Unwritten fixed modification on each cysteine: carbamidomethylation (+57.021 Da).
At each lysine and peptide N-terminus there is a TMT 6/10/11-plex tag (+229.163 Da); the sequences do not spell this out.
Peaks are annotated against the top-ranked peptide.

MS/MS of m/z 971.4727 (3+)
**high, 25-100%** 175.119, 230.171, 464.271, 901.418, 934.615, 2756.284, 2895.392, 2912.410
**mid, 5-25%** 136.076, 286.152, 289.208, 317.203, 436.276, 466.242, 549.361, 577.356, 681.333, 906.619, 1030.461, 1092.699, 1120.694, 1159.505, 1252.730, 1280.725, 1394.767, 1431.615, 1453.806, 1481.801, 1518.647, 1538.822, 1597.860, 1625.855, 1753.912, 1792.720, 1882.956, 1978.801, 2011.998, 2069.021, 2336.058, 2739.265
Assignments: 136.08 is immonium Y | 175.12 is y1+ | 230.17 is tag ion | 286.15 is y2-NH3+ | 289.21 is a1+ | 317.20 is b1+ | 436.28 is a2+ | 464.27 is b2+ | 466.24 is y3+ | 549.36 is a3+ | 577.36 is b3+ | 681.33 is y5+ | 901.42 is y7+ | 906.62 is a4+ | 934.62 is b4+ | 1030.46 is y8+ | 1092.70 is a5+ | 1120.69 is b5+ | 1159.51 is y9+ | 1252.73 is a6+ | 1280.73 is b6+ | 1394.77 is b7+ | 1431.62 is y12+ | 1453.81 is a8+ | 1481.80 is b8+ | 1518.65 is y13+ | 1538.82 is b9+ | 1597.86 is a10+ | 1625.86 is b10+ | 1753.91 is b11+ | 1792.72 is y15+ | 1882.96 is b12+ | 1978.80 is y16+ | 2012.00 is b13+ | 2069.02 is b14+ | 2336.06 is y17+ | 2912.41 is precursor+
Possible peptides:
* SFIKWCNSGSQEEGYSQYQR [0.99]
Modifications: only the fixed ones; Formula: C122[13C]8H192N32[15N]2O40S; Calculated mass: 2911.3965 Da; Intensity explained: 87%; Bond coverage: 17 of 19; Protein: THO complex subunit 7 (THOC7, Q6I9Y2); Location: 33-52; Taxon: Homo sapiens; Residues the ladder does not order: S16-Q17, Y18-Q19

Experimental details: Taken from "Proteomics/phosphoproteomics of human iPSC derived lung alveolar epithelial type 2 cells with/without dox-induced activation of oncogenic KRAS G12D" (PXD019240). Source species: Homo sapiens. Recorded for this sample: strain: iPSC line with NKX2-1 GFP and SFTPC tdTomato reporters; material: iPSC-derived alveolar epithelial type 2 cells; genotype: doxycycline-inducible KRAS G12D in AAVS1; extract: whole proteome; tmt mix: doxycycline vs vehicle. The peptides result from digestion with trypsin. The mass spectrometer used for acquisition was Q Exactive HF-X. Fragments with a clear isotope pattern were recalculated as singly charged ions.